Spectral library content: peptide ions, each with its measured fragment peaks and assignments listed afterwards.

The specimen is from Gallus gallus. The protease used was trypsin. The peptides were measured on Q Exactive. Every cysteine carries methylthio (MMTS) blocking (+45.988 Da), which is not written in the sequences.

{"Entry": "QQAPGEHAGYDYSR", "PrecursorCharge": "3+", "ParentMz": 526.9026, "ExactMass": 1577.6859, "MZ": [101.075, 102.050, 110.072, 112.086, 113.071, 116.070, 120.081, 127.071, 129.086, 130.082, 136.076, 141.077, 143.091, 147.109, 155.081, 158.089, 159.077, 169.097, 173.070, 175.116, 181.105, 187.073, 195.075, 197.141, 204.135, 207.114, 209.101, 212.106, 223.077, 235.133, 240.098, 244.148, 251.114, 257.124, 262.151, 267.108, 276.162, 284.119, 302.124, 305.176, 310.157, 324.131, 336.121, 342.660, 347.204, 351.664, 355.163, 357.130, 359.133, 365.668, 375.143, 377.205, 393.188, 395.169, 401.185, 414.175, 417.851, 421.183, 425.215, 429.699, 434.698, 464.226, 475.210, 484.717, 492.220, 494.273, 520.899, 521.926, 540.244, 548.276, 549.240, 565.275, 568.744, 576.255, 577.747, 581.305, 593.268, 605.797, 617.271, 626.272, 661.793, 670.310, 678.317, 689.359, 696.333, 703.307, 717.842, 726.853, 753.353, 760.326, 794.397, 818.401, 831.362, 850.367, 868.382, 968.425, 1154.496], "relInt": [22, 6, 100, 8, 3, 3, 19, 7, 79, 17, 54, 22, 4, 30, 13, 6, 92, 7, 12, 40, 6, 36, 7, 9, 3, 17, 18, 18, 9, 13, 64, 10, 5, 6, 7, 6, 11, 13, 4, 8, 21, 8, 3, 6, 23, 7, 4, 5, 3, 29, 3, 9, 9, 3, 7, 10, 22, 15, 41, 5, 5, 9, 3, 37, 10, 27, 14, 20, 18, 5, 7, 7, 7, 5, 20, 39, 35, 7, 14, 69, 24, 26, 6, 9, 24, 12, 8, 47, 23, 76, 15, 10, 75, 13, 50, 16, 9], "label": ["", "", "immonium H", "immonium R-NH3", "", "", "", "", "", "", "immonium Y", "", "", "", "int. PG", "", "int. GE-CO", "int. AP", "", "y1", "", "int. GE", "", "", "", "", "", "", "", "", "b2-NH3", "", "", "b2", "y2", "int. EH", "", "", "", "", "", "int. GEH", "int. GYD", "", "", "", "int. APGE", "", "", "b7-H2O²⁺", "", "", "", "int. GEHA", "b8-H2O²⁺", "", "y11³⁺", "int. PGEH", "b4", "b9-H2O²⁺", "", "b5-H2O", "", "y8²⁺", "int. PGEHA", "", "p-H2O³⁺", "", "y4", "", "y9²⁺", "", "b11-H2O²⁺", "", "b11²⁺", "", "b6-H2O", "", "y11-H2O²⁺", "y11²⁺", "y12²⁺", "", "", "", "", "y5", "", "", "", "y6", "", "", "y7", "", "", "y8", "b11"]}
Certainty: 0.99

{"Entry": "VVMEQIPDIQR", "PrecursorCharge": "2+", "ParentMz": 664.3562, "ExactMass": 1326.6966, "MZ": [101.071, 104.053, 110.072, 112.087, 116.071, 120.079, 129.099, 136.076, 141.079, 143.107, 147.106, 155.098, 159.083, 169.117, 171.146, 173.126, 175.119, 177.084, 183.144, 185.144, 197.129, 199.151, 201.118, 203.121, 211.143, 223.155, 231.117, 233.100, 235.128, 240.105, 242.150, 244.142, 246.108, 249.158, 251.148, 258.114, 261.093, 263.104, 271.176, 273.135, 275.173, 278.115, 285.161, 290.169, 298.176, 301.129, 303.178, 314.674, 315.173, 326.171, 330.184, 341.196, 345.220, 360.157, 369.212, 371.171, 374.207, 376.186, 382.188, 384.263, 387.224, 389.150, 400.197, 416.261, 454.229, 459.237, 488.219, 502.231, 531.284, 548.343, 557.297, 611.313, 628.341, 724.315, 741.427, 852.460, 869.484, 929.542, 968.572, 980.503, 998.534, 1028.608, 1098.445, 1129.566, 1191.664], "relInt": [14, 13, 28, 3, 2, 8, 37, 12, 2, 3, 8, 3, 5, 3, 51, 3, 29, 2, 18, 8, 4, 51, 9, 4, 21, 3, 3, 11, 3, 6, 5, 2, 2, 4, 3, 9, 17, 6, 5, 11, 3, 4, 4, 2, 7, 11, 4, 3, 3, 3, 6, 3, 2, 3, 3, 3, 3, 4, 3, 3, 21, 25, 3, 28, 3, 6, 6, 4, 3, 4, 3, 7, 100, 5, 28, 8, 29, 6, 24, 4, 31, 13, 9, 48, 8], "label": ["immonium Q", "immonium M", "", "immonium R-NH3", "", "", "", "", "", "", "", "", "", "", "", "", "y1", "", "", "", "", "", "", "int. VM-CO", "int. IP", "", "int. VM", "", "", "", "int. QI", "", "", "", "", "", "", "", "", "", "", "", "", "", "", "", "y2", "y5²⁺", "", "int. IPD", "b3", "", "", "int. VME", "", "", "", "", "", "", "", "int. MEQ", "", "y3", "int. QIPD", "", "int. VMEQ", "int. MEQI", "y4", "", "", "y5-NH3", "y5", "", "y6", "y7-NH3", "y7", "", "", "", "y8", "", "", "y9", ""]}
Certainty: 0.99

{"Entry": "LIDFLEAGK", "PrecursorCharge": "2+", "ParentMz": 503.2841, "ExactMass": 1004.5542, "MZ": [102.055, 110.072, 120.081, 129.102, 130.085, 136.076, 143.118, 147.112, 155.109, 183.100, 186.123, 199.181, 201.117, 204.134, 215.139, 217.101, 227.175, 229.116, 233.165, 235.108, 243.134, 261.160, 263.103, 275.171, 299.066, 314.172, 342.203, 376.187, 386.204, 390.202, 404.215, 505.229, 517.296, 576.270, 664.367, 761.376, 779.393, 892.482], "relInt": [1, 2, 13, 14, 5, 5, 1, 12, 4, 2, 4, 100, 14, 19, 3, 2, 14, 5, 4, 12, 10, 4, 29, 38, 2, 5, 5, 21, 11, 3, 22, 11, 16, 4, 18, 2, 64, 12], "label": ["immonium E", "", "immonium F", "y1-H2O", "y1-NH3", "", "", "y1", "", "", "y2-H2O", "a2", "", "y2", "int. LE-CO", "", "b2", "int. ID", "int. FL-CO", "int. DF-CO", "int. LE", "int. FL", "int. DF", "y3", "", "int. LEA", "b3", "int. IDF", "y4-H2O", "y7²⁺", "y4", "int. DFLE", "y5", "", "y6", "y7-H2O", "y7", "y8"]}
Certainty: 0.99

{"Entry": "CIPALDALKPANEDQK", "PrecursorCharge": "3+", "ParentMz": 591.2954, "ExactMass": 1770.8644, "MZ": [101.076, 102.052, 104.053, 110.072, 116.065, 120.081, 122.010, 129.101, 136.076, 141.102, 143.118, 147.110, 150.004, 157.120, 159.089, 167.082, 169.097, 173.127, 175.119, 185.119, 187.092, 190.073, 197.129, 199.124, 201.120, 214.101, 215.127, 221.122, 232.121, 235.093, 237.093, 240.134, 242.154, 244.094, 249.134, 251.151, 258.143, 263.088, 275.171, 282.177, 286.141, 294.159, 300.156, 320.160, 329.160, 343.231, 351.202, 355.154, 371.207, 379.198, 385.246, 390.199, 397.209, 401.191, 405.210, 440.251, 460.250, 462.236, 468.247, 475.224, 503.934, 527.210, 534.252, 548.758, 553.340, 557.298, 575.280, 581.335, 614.813, 618.318, 626.360, 633.284, 655.296, 671.354, 697.315, 704.324, 706.874, 709.429, 739.377, 743.368, 753.322, 755.400, 761.357, 764.390, 801.374, 810.400, 826.399, 851.426, 860.432, 923.470, 929.470, 954.443, 980.502, 1042.557, 1067.538, 1113.587, 1138.570, 1228.612, 1235.614, 1279.566], "relInt": [11, 4, 2, 32, 2, 16, 4, 73, 23, 30, 3, 17, 2, 9, 3, 9, 43, 8, 6, 8, 36, 7, 2, 4, 10, 4, 5, 16, 6, 100, 8, 14, 7, 3, 6, 2, 33, 9, 18, 12, 2, 2, 18, 3, 4, 9, 4, 10, 11, 3, 2, 5, 20, 14, 3, 7, 3, 3, 22, 3, 14, 13, 5, 7, 9, 3, 3, 8, 7, 4, 2, 5, 5, 16, 21, 10, 15, 6, 4, 9, 4, 26, 9, 9, 67, 21, 4, 7, 4, 11, 13, 2, 15, 6, 23, 4, 3, 6, 4, 2], "label": ["", "", "", "", "", "", "a1", "y1-H2O", "", "", "", "y1", "", "", "", "", "", "", "", "", "y3-NH3²⁺", "", "", "", "", "", "", "", "", "a2", "", "", "", "", "", "", "y2-NH3", "b2", "y2", "", "", "", "int. ALD", "", "", "", "", "", "", "", "", "y3", "int. PALD", "y7²⁺", "", "", "", "", "int. PALDA", "", "y14³⁺", "int. PANED", "", "", "", "y10²⁺", "", "", "y11²⁺", "b12-H2O²⁺", "", "y5", "", "y12²⁺", "", "y6", "y13²⁺", "", "", "", "", "y14²⁺", "", "", "y7", "", "", "", "", "", "y8", "", "", "y9", "", "y10", "", "y11", "", ""]}
Certainty: 0.99

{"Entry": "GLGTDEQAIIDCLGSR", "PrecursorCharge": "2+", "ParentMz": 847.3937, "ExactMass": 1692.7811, "MZ": [101.071, 102.052, 104.053, 110.072, 120.081, 129.098, 136.076, 141.080, 143.118, 147.107, 157.109, 159.090, 169.116, 171.110, 173.115, 175.119, 183.147, 185.157, 195.088, 197.127, 199.131, 201.106, 211.143, 213.155, 215.132, 217.115, 221.117, 234.145, 243.132, 245.100, 249.136, 253.097, 256.093, 267.137, 272.155, 278.112, 284.164, 300.156, 306.094, 311.157, 319.173, 326.209, 329.174, 340.185, 344.192, 357.191, 362.202, 366.177, 370.090, 376.225, 397.256, 413.239, 419.188, 426.197, 441.175, 454.228, 469.157, 473.162, 477.232, 518.246, 526.307, 537.226, 554.245, 565.309, 581.252, 624.803, 636.227, 637.832, 653.318, 669.356, 681.305, 687.369, 696.279, 757.442, 788.409, 809.369, 834.437, 865.523, 922.447, 935.503, 937.584, 943.496, 951.482, 964.513, 993.486, 1007.959, 1035.629, 1046.497, 1064.518, 1104.506, 1121.544, 1127.588, 1155.583, 1165.556, 1179.529, 1235.628, 1250.587, 1274.663, 1335.726, 1365.605], "relInt": [22, 7, 8, 15, 58, 23, 56, 8, 21, 19, 10, 15, 10, 24, 10, 13, 39, 63, 10, 9, 13, 19, 24, 75, 25, 11, 9, 8, 31, 14, 10, 9, 7, 9, 12, 7, 14, 7, 21, 10, 13, 24, 9, 17, 12, 12, 8, 8, 20, 17, 14, 10, 11, 7, 27, 9, 20, 10, 19, 11, 9, 8, 13, 8, 30, 100, 9, 15, 11, 7, 8, 78, 34, 12, 10, 71, 22, 20, 62, 31, 17, 11, 7, 9, 66, 13, 10, 8, 30, 11, 30, 13, 8, 30, 13, 20, 26, 57, 12, 19], "label": ["immonium Q", "", "", "", "", "", "", "", "a2", "", "y1-H2O", "", "", "b2", "", "y1", "", "", "", "", "", "", "", "", "", "", "", "", "", "", "", "", "", "", "", "", "", "", "", "", "y3", "", "", "", "", "", "", "", "", "", "", "int. AIID", "", "b5-H2O", "", "", "", "", "", "", "", "", "", "", "y5", "", "", "", "", "", "", "", "y6", "", "", "y7", "", "", "y8", "", "", "", "", "", "y9", "", "", "", "", "y10-NH3", "y10", "", "", "", "", "", "y11", "", "", "y12"]}
Certainty: 0.99